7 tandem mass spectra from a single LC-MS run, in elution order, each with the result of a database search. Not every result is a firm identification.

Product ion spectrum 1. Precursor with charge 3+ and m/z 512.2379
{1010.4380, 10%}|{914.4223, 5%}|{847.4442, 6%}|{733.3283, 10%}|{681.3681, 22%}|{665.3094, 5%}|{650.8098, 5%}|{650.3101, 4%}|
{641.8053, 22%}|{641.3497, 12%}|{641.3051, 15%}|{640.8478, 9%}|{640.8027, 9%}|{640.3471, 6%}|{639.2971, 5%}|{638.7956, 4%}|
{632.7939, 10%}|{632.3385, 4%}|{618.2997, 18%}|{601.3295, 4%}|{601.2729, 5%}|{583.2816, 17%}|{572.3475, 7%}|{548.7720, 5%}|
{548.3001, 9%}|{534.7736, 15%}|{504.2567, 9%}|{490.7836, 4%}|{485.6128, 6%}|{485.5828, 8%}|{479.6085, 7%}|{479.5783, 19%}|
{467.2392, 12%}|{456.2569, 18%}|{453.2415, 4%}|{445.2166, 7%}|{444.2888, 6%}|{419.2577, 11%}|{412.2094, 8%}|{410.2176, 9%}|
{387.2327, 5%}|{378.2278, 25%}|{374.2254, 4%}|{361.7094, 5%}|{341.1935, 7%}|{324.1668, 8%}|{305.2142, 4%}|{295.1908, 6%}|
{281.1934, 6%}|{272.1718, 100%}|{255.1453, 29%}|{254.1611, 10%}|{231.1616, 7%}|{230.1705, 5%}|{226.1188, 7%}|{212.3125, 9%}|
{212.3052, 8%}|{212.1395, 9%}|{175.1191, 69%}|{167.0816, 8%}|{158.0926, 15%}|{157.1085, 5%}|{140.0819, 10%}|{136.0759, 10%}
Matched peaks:
* 175.1191 = y1
* 272.1718 = y2
* 419.2577 = b1
* 548.3001 = b2
* 410.2176 = b4(2+)
* 467.2392 = b5(2+)
* 548.7720 = b6(2+)
* 157.1085 = y1-H2O
* 158.0926 = y1-NH3
* 254.1611 = y2-H2O
* 255.1453 = y2-NH3
* 341.1935 = y3-H3PO4
* 504.2567 = y4-H3PO4
* 618.2997 = y5-H3PO4
* 733.3283 = y6-H3PO4
* 445.2166 = y7-H3PO4(2+)
* 583.2816 = b7-H3PO4(2+)
* 479.5783 = precursor-H3PO4(3+)
* 136.0759 = imm(Y)
* 305.2142 = tag ion
Proposed sequence: [+304.2071]-NERDNYS[+79.9663]PR
Certainty: 0.99
Close rivals: none close
Formula: C54[13C]7H97N18[15N]2O24P
From protein: MKIAA3013 protein (Scaf11, Q6ZPE9)
Location: 1009-1017
Taxon: Mus musculus
Neutral mass: 1533.692 Da

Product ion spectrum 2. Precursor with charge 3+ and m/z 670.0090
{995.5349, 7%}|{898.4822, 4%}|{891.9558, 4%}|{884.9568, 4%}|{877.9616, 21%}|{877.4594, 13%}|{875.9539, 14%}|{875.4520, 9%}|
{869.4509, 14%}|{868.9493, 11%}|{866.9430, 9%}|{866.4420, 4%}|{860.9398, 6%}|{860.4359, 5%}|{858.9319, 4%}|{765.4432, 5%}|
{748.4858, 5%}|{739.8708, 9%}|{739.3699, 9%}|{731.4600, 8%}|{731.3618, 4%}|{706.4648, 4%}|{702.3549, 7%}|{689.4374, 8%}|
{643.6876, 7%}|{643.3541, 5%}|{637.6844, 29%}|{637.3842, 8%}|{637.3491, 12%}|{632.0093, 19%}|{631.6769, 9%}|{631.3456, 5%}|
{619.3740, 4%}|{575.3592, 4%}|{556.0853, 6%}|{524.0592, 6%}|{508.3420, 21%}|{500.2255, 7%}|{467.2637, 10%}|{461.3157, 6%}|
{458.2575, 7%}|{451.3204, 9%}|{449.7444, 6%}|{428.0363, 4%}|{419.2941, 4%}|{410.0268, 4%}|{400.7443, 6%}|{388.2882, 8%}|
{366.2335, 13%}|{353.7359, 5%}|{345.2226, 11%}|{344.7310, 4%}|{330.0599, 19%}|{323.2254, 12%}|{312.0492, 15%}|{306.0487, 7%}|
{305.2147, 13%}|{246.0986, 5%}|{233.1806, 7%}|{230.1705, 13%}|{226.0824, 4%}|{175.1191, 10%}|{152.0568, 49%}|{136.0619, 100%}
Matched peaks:
* 451.3204 = y1
* 508.3420 = y2
* 637.3842 = y3
* 765.4432 = y4
* 995.5349 = y6
* 461.3157 = b1
* 575.3592 = b2
* 731.4600 = b3
* 366.2335 = b3(2+)
* 619.3740 = y3-H2O
* 877.4594 = y5-NH3
* 400.7443 = b4-H3PO4(2+)
* 458.2575 = b5-H3PO4(2+)
* 637.3491 = precursor-H3PO4(3+)
* 305.2147 = tag ion
Proposed sequence: [+304.2071]-RNRS[+79.9663]DTEQEGK[+304.2071]
Certainty: 0.98
Close rivals: none close
Formula: C66[13C]14H137N22[15N]4O31P
From protein: THO complex subunit 5 homolog (Thoc5, Q8BKT7)
Location: 25-35
Taxon: Mus musculus
Neutral mass: 2007.005 Da

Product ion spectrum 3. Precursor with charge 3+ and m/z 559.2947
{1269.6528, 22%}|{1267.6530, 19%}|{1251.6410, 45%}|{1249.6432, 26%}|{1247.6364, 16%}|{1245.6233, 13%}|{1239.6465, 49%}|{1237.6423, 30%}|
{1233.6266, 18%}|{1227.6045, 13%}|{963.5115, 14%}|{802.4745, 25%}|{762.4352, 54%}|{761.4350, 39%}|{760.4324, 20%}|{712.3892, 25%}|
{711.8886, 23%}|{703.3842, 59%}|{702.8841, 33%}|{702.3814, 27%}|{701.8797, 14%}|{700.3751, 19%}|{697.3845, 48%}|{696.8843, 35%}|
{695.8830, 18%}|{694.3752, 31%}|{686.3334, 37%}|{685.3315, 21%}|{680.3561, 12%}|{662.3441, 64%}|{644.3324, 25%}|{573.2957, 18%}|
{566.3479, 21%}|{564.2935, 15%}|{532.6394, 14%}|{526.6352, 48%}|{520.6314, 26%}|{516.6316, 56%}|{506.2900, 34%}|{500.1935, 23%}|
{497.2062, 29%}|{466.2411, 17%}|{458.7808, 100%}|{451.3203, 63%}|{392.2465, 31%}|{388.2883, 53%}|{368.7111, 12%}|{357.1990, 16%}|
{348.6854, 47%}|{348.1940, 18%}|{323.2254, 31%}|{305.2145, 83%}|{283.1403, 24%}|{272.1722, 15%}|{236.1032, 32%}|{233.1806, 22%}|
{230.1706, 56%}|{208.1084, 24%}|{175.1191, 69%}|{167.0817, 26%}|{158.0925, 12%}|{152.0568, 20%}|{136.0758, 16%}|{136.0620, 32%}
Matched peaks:
* 451.3203 = y1
* 566.3479 = y2
* 458.7808 = y5(2+)
* 392.2465 = b1
* 506.2900 = b2
* 802.4745 = y4-NH3
* 662.3441 = b4-H3PO4
* 564.2935 = b8-H3PO4(2+)
* 526.6352 = precursor-H3PO4(3+)
* 466.2411 = int PPRD
* 305.2145 = tag ion
Proposed sequence: [+304.2071]-SNSS[+79.9663]PPRDK[+304.2071]
Certainty: 0.55
Close rivals: [+304.2071]-SNS[+79.9663]SPPRDK[+304.2071] [0.45]
Too few site-determining ions to place the modification firmly.
From protein: E3 ubiquitin-protein ligase RBBP6 (Rbbp6, P97868)
Location: 1532-1540
Taxon: Mus musculus
Neutral mass: 1674.862 Da

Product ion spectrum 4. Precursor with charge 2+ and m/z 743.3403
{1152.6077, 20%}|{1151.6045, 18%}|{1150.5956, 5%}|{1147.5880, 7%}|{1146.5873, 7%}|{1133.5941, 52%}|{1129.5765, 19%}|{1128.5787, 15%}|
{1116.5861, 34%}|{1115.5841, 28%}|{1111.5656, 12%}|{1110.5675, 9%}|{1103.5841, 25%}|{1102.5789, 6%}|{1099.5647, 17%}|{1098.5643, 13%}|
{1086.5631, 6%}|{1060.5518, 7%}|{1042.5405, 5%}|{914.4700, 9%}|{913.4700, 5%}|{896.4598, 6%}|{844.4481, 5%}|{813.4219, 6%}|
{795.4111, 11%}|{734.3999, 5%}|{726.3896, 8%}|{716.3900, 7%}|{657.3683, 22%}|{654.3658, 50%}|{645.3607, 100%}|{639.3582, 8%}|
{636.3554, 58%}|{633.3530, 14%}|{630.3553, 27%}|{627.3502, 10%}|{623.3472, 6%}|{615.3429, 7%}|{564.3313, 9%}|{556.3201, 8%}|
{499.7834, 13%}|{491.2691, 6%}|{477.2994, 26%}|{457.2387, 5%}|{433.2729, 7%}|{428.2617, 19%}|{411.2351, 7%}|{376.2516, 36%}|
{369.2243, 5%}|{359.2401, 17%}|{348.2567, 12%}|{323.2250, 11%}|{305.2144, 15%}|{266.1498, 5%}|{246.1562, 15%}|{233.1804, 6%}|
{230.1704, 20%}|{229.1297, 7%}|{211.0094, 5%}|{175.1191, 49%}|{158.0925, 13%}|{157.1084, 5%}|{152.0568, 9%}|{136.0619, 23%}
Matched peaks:
* 175.1191 = y1
* 246.1562 = y2
* 359.2401 = y3
* 376.2516 = b1
* 477.2994 = b2
* 564.3313 = b3
* 157.1084 = y1-H2O
* 158.0925 = y1-NH3
* 229.1297 = y2-NH3
* 428.2617 = y4-H3PO4
* 556.3201 = y5-H3PO4
* 657.3683 = y6-H3PO4
* 633.3530 = b4-H3PO4
* 734.3999 = b5-H3PO4
* 348.2567 = a1
* 305.2144 = tag ion
Proposed sequence: [+304.2071]-ATSS[+79.9663]TQS[+79.9663]LAR
Certainty: 0.95
Close rivals: none close
Formula: C48[13C]7H99N15[15N]2O26P2
From protein: Nuclear mitotic apparatus protein 1 (Numa1, E9Q7G0)
Location: 1832-1841
Taxon: Mus musculus
Neutral mass: 1484.666 Da

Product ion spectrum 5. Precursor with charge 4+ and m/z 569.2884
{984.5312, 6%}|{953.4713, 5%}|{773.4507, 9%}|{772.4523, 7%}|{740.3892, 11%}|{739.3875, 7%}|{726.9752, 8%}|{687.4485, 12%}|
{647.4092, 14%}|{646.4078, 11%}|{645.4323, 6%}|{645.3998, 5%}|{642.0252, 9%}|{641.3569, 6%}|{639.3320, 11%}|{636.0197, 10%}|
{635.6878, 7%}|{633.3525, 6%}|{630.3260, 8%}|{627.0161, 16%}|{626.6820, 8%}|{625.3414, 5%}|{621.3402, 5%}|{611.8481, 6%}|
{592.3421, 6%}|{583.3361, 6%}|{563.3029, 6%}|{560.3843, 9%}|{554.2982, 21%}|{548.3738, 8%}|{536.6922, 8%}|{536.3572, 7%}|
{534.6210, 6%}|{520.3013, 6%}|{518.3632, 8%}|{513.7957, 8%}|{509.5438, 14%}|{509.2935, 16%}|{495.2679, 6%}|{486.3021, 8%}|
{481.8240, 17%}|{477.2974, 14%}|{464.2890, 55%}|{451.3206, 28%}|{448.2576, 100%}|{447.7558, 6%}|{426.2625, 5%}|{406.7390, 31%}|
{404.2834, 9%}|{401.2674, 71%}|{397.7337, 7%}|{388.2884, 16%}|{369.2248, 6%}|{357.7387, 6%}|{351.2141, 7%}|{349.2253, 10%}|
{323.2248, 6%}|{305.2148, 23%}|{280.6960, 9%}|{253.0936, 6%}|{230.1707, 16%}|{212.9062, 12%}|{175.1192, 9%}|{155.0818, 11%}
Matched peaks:
* 451.3206 = y1
* 401.2674 = y4(2+)
* 404.2834 = b1
* 560.3843 = b2
* 280.6960 = b2(2+)
* 349.2253 = b3(2+)
* 406.7390 = b4(2+)
* 687.4485 = y3-NH3
* 486.3021 = y6-H3PO4(2+)
* 592.3421 = y8-H3PO4(2+)
* 397.7337 = b4-H2O(2+)
* 448.2576 = b5-H3PO4(2+)
* 554.2982 = b7-H3PO4(2+)
* 351.2141 = int PPR
* 305.2148 = tag ion
Proposed sequence: [+304.2071]-VRHDT[+79.9663]PDTS[+79.9663]PPRK[+304.2071]
Certainty: 0.90
Close rivals: [+304.2071]-VRHDT[+79.9663]PDT[+79.9663]SPPRK[+304.2071] [0.10]
Too few site-determining ions to place the modification firmly.
Formula: C79[13C]14H156N24[15N]4O33P2
From protein: BUD13 homolog (Bud13, Q8R149)
Location: 127-139
Taxon: Mus musculus
Neutral mass: 2273.124 Da

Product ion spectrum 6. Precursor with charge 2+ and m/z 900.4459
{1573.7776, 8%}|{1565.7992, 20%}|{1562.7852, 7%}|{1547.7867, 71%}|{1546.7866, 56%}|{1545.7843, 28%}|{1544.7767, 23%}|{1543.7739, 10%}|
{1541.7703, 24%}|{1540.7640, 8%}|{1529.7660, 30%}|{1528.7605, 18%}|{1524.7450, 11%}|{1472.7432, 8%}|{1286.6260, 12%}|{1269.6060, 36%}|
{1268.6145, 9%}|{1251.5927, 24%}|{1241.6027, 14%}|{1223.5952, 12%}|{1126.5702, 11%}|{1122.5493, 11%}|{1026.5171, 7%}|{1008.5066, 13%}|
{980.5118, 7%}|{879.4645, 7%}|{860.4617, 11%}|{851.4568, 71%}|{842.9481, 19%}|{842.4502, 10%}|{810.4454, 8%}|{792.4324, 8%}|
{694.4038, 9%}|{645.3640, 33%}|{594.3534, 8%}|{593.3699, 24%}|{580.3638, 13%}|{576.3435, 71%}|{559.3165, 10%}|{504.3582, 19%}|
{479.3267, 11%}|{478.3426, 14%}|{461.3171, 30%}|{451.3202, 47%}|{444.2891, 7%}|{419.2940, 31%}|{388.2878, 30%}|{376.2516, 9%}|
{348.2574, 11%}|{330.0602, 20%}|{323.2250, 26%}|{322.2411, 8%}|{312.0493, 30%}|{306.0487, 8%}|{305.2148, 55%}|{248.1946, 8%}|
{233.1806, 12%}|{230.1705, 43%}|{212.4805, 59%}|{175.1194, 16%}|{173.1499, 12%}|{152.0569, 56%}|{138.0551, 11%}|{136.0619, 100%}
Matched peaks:
* 451.3202 = y1
* 580.3638 = y2
* 694.4038 = y3
* 461.3171 = b1
* 576.3435 = b2
* 810.4454 = b4
* 1126.5702 = y7-H3PO4
* 1241.6027 = y8-H3PO4
* 559.3165 = b2-NH3
* 645.3640 = b3-H2O
* 792.4324 = b4-H2O
* 879.4645 = b5-H3PO4
* 1008.5066 = b6-H3PO4
* 1122.5493 = b7-H3PO4
* 1251.5927 = b8-H3PO4
* 851.4568 = precursor-H3PO4(2+)
* 305.2148 = tag ion
Proposed sequence: [+304.2071]-RDSFS[+79.9663]ENEK[+304.2071]
Certainty: 0.95
Close rivals: none close
Formula: C61[13C]14H121N16[15N]4O28P
Neutral mass: 1798.877 Da

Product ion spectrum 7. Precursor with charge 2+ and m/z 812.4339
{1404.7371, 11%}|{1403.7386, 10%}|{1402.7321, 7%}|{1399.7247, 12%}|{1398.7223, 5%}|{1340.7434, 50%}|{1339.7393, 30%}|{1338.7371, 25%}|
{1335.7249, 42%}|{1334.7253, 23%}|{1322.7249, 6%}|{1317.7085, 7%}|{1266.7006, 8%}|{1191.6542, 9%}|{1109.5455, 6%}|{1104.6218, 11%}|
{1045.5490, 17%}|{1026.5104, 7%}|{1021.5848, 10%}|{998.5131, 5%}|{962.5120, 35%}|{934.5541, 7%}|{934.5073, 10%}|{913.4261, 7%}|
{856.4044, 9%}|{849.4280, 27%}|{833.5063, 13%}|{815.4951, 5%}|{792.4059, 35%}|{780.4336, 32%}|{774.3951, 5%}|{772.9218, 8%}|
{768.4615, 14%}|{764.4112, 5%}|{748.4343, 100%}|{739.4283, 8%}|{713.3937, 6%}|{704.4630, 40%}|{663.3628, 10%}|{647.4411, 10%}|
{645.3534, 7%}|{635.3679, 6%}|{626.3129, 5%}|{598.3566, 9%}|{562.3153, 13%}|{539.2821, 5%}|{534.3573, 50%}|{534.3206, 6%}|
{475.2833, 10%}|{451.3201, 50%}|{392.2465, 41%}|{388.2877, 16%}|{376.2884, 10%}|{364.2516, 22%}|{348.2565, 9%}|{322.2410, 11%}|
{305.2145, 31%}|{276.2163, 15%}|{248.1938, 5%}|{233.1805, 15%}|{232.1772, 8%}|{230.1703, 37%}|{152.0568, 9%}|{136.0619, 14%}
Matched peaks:
* 451.3201 = y1
* 598.3566 = y2
* 392.2465 = b1
* 539.2821 = b2
* 626.3129 = b3
* 913.4261 = b6
* 1026.5104 = b7
* 534.3573 = y2-CH4SO
* 647.4411 = y3-CH4SO
* 833.5063 = y5-CH4SO
* 934.5541 = y6-CH4SO
* 1021.5848 = y7-CH4SO
* 475.2833 = b2-CH4SO
* 562.3153 = b3-CH4SO
* 663.3628 = b4-CH4SO
* 849.4280 = b6-CH4SO
* 962.5120 = b7-CH4SO
* 1109.5455 = b8-CH4SO
* 364.2516 = a1
* 998.5131 = a7
* 780.4336 = precursor-CH4SO(2+)
* 305.2145 = tag ion
Proposed sequence: [+304.2071]-SM[+15.9949]STDALM[+15.9949]K[+304.2071]
Certainty: 0.90
Close rivals: none close
Formula: C55[13C]14H120N12[15N]4O23S2
From protein: Citrate synthase (Csl, Q80X68)
Location: 451-459
Taxon: Mus musculus
Neutral mass: 1622.853 Da

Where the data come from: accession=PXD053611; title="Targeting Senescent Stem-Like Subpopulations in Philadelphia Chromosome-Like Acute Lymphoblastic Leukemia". The biological material was derived from Mus musculus. Sample details: run type: fraction series; material: leukemia cells from xenograft; health: CRLF2-rearranged Ph-like B-cell acute lymphoblastic leukemia; treatment: ruxolitinib in vivo; extract: TiO2 phosphopeptide enrichment; mixed channels: ruxolitinib 0, 3, 7, 28, 56 days in two xenograft models; fraction: 9. Cleaved with trypsin. Instrument used: Q Exactive HF. Fragmentation used: HCD.